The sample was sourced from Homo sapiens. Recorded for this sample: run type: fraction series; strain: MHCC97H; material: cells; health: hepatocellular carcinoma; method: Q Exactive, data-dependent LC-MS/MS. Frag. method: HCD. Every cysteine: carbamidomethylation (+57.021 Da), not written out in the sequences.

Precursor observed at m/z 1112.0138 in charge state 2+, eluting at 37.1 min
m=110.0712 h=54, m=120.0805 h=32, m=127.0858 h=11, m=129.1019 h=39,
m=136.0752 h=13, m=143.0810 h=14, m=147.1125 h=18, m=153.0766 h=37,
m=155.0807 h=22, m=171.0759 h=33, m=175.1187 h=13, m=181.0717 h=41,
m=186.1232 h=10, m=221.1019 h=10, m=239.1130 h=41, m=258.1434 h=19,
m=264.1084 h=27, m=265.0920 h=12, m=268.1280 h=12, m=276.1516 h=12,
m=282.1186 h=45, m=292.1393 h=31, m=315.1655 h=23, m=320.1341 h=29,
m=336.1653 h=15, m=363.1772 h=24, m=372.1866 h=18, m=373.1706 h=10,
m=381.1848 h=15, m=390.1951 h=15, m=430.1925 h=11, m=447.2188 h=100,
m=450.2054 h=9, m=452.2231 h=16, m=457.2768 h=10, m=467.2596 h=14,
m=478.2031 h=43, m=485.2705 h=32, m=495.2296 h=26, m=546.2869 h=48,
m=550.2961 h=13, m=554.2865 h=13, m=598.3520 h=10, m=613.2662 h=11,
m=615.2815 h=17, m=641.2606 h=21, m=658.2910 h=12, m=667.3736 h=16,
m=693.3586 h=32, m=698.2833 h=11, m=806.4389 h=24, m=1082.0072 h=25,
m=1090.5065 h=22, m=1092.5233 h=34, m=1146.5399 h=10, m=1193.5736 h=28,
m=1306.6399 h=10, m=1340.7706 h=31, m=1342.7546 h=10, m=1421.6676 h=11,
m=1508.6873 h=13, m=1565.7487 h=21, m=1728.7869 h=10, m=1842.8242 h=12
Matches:
  [+43.0058]-HTVNYGSDLTGGGDLFVGNEK, probability 99%
Elemental formula: C95H143N27O35
Calculated mass: 2222.0240 Da
Precursor error: -4.9 ppm
Protein: Keratin, type I cytoskeletal 20 (KRT20, P35900)
Measured neutral mass: 2222.013 Da
Order taken from the database: G11-D14
Peak annotations:
m=110.0712 h=54 = immonium H, m=120.0805 h=32 = immonium F, m=127.0858 h=11 = unknown, m=129.1019 h=39 = y1-H2O,
m=136.0752 h=13 = immonium Y, m=143.0810 h=14 = unknown, m=147.1125 h=18 = y1, m=153.0766 h=37 = a1,
m=155.0807 h=22 = unknown, m=171.0759 h=33 = unknown, m=175.1187 h=13 = unknown, m=181.0717 h=41 = b1,
m=186.1232 h=10 = unknown, m=221.1019 h=10 = unknown, m=239.1130 h=41 = unknown, m=258.1434 h=19 = y2-H2O,
m=264.1084 h=27 = b2-H2O, m=265.0920 h=12 = unknown, m=268.1280 h=12 = unknown, m=276.1516 h=12 = y2,
m=282.1186 h=45 = b2, m=292.1393 h=31 = unknown, m=315.1655 h=23 = TVN internal, m=320.1341 h=29 = unknown,
m=336.1653 h=15 = unknown, m=363.1772 h=24 = b3-H2O, m=372.1866 h=18 = y3-H2O, m=373.1706 h=10 = y3-NH3,
m=381.1848 h=15 = b3, m=390.1951 h=15 = y3, m=430.1925 h=11 = y4-NH3, m=447.2188 h=100 = y4,
m=450.2054 h=9 = unknown, m=452.2231 h=16 = unknown, m=457.2768 h=10 = unknown, m=467.2596 h=14 = unknown,
m=478.2031 h=43 = b4-NH3, m=485.2705 h=32 = unknown, m=495.2296 h=26 = b4, m=546.2869 h=48 = y5,
m=550.2961 h=13 = unknown, m=554.2865 h=13 = unknown, m=598.3520 h=10 = unknown, m=613.2662 h=11 = unknown,
m=615.2815 h=17 = unknown, m=641.2606 h=21 = b5-NH3, m=658.2910 h=12 = b5, m=667.3736 h=16 = unknown,
m=693.3586 h=32 = y6, m=698.2833 h=11 = b6-NH3, m=806.4389 h=24 = y7, m=1082.0072 h=25 = unknown,
m=1090.5065 h=22 = unknown, m=1092.5233 h=34 = y11, m=1146.5399 h=10 = unknown, m=1193.5736 h=28 = y12,
m=1306.6399 h=10 = y13, m=1340.7706 h=31 = unknown, m=1342.7546 h=10 = unknown, m=1421.6676 h=11 = y14,
m=1508.6873 h=13 = y15, m=1565.7487 h=21 = y16, m=1728.7869 h=10 = y17, m=1842.8242 h=12 = y18